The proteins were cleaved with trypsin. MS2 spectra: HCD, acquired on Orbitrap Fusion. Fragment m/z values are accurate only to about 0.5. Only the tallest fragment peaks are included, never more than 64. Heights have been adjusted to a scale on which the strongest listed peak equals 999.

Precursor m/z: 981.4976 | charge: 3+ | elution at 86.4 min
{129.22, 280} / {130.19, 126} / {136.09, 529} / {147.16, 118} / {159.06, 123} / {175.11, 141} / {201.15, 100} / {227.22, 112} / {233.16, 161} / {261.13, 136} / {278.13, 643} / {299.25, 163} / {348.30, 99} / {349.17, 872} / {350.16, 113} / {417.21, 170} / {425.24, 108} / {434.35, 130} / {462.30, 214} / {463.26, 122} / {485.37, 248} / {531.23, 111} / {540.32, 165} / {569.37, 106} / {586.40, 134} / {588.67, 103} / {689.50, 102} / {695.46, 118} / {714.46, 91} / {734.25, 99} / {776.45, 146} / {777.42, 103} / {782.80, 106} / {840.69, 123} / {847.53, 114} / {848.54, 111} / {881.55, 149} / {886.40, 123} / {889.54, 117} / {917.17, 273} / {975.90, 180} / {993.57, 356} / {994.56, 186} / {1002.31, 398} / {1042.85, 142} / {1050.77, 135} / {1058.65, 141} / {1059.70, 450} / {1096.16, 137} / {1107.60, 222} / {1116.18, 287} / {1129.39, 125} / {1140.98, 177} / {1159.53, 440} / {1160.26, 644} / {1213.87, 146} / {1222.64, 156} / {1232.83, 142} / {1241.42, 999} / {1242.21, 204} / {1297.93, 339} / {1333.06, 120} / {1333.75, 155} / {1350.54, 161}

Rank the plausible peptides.
YNALYSLDGLAVVNVKDNPPMKDMFK
Est. probability: 0.99

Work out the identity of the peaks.
147.16 is y1+, 425.24 is y3+, 540.32 is y4+, 993.57 is y8+, 1107.60 is y9+, 1222.64 is y10+, 782.80 is y13++, 881.55 is y15++, 917.17 is y16++, 1002.31 is y18++, 1059.70 is y19++, 1116.18 is y20++, 1159.53 is y21++, 1241.42 is y22++, 1297.93 is y23++, 278.13 is b2+, 349.17 is b3+, 462.30 is b4+, 129.22 is y1-H2O+, 1050.77 is y19-H2O++, 261.13 is b2-NH3+, 695.46 is b6-NH3+, 136.09 is Imm-Y, 350.16 is b3+ iso1, 994.56 is y8+ iso1

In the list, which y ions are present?
y1, y3, y4, y8, y9, y10, y13, y15, y16, y18, y19, y20, y21, y22 and y23.

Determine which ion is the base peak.
What appears at m/z 1241.42 is y22++, namely the last 22 residues (YSLDGLAVVNVKDNPPMKDMFK), charge 2+.